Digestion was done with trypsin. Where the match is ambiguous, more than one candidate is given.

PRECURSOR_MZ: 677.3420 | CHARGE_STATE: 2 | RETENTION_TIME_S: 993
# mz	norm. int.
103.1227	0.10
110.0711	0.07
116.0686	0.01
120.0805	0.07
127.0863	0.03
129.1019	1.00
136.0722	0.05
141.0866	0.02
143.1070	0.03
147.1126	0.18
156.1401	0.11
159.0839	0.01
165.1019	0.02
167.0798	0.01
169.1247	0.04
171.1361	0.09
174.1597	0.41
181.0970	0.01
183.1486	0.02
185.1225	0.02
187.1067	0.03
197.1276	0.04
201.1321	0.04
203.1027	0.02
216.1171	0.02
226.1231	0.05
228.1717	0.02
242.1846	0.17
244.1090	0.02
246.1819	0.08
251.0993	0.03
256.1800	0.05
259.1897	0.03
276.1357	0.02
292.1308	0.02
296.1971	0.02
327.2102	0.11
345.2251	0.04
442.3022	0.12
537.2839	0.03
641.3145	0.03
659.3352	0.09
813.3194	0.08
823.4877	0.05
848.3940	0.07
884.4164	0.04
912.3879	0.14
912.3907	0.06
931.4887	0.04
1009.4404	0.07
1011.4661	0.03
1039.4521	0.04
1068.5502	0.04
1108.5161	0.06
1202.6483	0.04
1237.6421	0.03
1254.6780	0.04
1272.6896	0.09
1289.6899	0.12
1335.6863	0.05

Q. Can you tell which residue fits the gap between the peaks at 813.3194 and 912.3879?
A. Peak-to-peak difference 99.0685; matches valine (V), residue mass 99.0684.

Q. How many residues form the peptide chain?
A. Peptide length = 12 residues.

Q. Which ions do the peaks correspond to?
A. 147.11 [y1], 246.18 [y2], 442.30 [y4], 931.49 [y8], 1068.55 [y9], 813.32 [b7], 912.39 [b8], 1009.44 [b9], 1108.52 [b10], 129.10 [y1-H2O], 228.17 [y2-H2O], 167.08 [b2-H2O], 848.39 [b8-CH4SO], 110.07 [H immonium]

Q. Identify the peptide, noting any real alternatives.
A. PSTHNM[+15.9949]EVPVVK
Confidence: 99%
Next best: -

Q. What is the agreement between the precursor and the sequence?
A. The m/z should be 677.3452 in theory, so the error is -4.7 ppm.

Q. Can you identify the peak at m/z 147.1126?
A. m/z 147.1126: y1, the last residue (K), charge 1+.

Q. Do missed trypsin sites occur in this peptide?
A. No.